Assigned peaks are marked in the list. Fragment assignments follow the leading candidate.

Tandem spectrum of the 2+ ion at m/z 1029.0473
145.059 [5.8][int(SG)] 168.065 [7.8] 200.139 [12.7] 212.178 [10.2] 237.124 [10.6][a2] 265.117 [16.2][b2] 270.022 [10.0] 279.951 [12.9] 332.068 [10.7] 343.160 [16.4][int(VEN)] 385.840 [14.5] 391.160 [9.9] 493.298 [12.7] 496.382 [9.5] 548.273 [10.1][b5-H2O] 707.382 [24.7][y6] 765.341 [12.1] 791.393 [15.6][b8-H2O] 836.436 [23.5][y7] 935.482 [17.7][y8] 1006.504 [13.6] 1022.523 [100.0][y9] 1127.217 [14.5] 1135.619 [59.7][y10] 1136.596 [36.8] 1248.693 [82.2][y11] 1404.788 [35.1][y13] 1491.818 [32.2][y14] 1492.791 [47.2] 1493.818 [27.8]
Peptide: TYTSLSGVLISVENAAYLR
Confidence: high
Lower-ranked matches: none
Formula: C92H149N23O30 | Monoisotopic mass: 2056.0841 Da | Mass error: -2.0 ppm | Cleavages seen: 9 of 18 | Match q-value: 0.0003 | Measured neutral mass: 2056.080 Da | Order not shown by the fragments: T1-Y2, T3-L5, G7-V8, N14-R19

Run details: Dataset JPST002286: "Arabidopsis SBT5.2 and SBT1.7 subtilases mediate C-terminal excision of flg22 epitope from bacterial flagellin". Conditions of this sample: organism: Arabidopsis thaliana; strain: Columbia; material: native 2D gel piece of submerged culture medium; genotype: wild type; medium: B5 liquid medium with 1% sucrose; extract: in-gel Lys-C/trypsin digest. Protease: trypsin. Instrument: Q Exactive; fragmentation: HCD.